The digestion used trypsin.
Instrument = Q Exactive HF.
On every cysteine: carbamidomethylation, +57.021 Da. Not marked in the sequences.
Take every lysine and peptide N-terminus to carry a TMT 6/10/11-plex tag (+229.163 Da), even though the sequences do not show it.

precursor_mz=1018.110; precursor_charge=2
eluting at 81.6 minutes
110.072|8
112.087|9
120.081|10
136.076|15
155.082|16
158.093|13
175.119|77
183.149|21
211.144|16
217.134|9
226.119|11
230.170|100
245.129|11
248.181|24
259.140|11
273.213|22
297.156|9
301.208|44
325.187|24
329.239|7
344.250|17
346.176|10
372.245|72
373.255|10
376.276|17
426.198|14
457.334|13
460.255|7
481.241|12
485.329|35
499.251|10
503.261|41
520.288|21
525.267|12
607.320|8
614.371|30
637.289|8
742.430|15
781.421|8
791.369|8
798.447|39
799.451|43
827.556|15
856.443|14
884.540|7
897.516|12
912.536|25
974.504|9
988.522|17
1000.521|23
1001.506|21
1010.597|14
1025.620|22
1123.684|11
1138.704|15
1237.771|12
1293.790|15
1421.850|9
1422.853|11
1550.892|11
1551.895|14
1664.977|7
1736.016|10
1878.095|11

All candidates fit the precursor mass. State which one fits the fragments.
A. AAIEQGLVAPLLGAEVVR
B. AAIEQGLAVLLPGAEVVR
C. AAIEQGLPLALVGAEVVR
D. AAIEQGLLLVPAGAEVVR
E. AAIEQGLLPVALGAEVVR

The answer is AAIEQGLLLVPAGAEVVR, option D.

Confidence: confident
Labelled peaks:
immonium R-NH3	112.087
y1-NH3	158.093
y1	175.119
internal PAG	226.119
tag ion	230.170
a1	273.213
internal PAGA	297.156
b1	301.208
internal VPAG	325.187
a2	344.250
b2	372.245
y3	373.255
internal PAGAE	426.198
a3	457.334
b3	485.329
internal PAGAEV	525.267
b4	614.371
b5	742.430
y8-NH3	781.421
y8	798.447
b6	799.451
a7	884.540
y9	897.516
b7	912.536
y10	1010.597
b8	1025.620
y11	1123.684
b9	1138.704
b10	1237.771
y13	1293.790
y14	1421.850
y14 M+1	1422.853
y15	1550.892
y15 M+1	1551.895